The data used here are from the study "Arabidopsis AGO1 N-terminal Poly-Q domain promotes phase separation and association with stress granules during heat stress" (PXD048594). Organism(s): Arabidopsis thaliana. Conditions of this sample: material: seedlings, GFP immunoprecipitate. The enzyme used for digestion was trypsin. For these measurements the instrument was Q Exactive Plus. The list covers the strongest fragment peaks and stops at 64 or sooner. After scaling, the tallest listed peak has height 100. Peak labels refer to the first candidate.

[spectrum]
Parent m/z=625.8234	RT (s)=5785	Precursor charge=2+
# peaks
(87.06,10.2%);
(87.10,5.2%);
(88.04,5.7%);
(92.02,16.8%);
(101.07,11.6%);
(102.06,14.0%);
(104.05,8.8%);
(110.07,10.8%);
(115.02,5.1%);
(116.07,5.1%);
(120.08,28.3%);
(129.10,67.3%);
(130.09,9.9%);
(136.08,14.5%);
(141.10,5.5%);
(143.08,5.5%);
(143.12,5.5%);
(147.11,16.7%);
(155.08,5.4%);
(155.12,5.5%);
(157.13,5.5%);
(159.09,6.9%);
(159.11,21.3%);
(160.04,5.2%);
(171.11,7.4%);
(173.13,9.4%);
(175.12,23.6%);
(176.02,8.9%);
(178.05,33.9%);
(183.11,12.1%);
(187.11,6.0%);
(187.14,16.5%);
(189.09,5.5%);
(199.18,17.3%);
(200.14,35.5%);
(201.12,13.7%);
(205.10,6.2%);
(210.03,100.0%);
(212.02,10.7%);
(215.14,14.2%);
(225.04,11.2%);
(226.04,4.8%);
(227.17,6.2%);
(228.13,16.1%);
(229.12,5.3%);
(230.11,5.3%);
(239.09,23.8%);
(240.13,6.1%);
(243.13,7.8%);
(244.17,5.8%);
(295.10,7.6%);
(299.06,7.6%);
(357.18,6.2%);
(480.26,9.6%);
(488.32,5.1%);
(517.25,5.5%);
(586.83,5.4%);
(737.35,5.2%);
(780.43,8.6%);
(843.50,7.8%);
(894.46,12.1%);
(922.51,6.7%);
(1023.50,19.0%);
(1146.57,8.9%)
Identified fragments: 87.06 a1, 102.06 immonium E, 136.08 immonium Y, 175.12 y1, 200.14 a2, 228.13 b2, 357.18 b3, 488.32 y4, 780.43 y6, 894.46 y7, 1023.50 y8
Putative peptide: NLENYELLSR
Reliability: very high, 99%
Next best: none found
PTMs: none; Formula: C54H87N15O19; Matched intensity: 20%; Neutral mass: 1249.632 Da; Order taken from the database: N1-L2, Y5-E6, L7-S9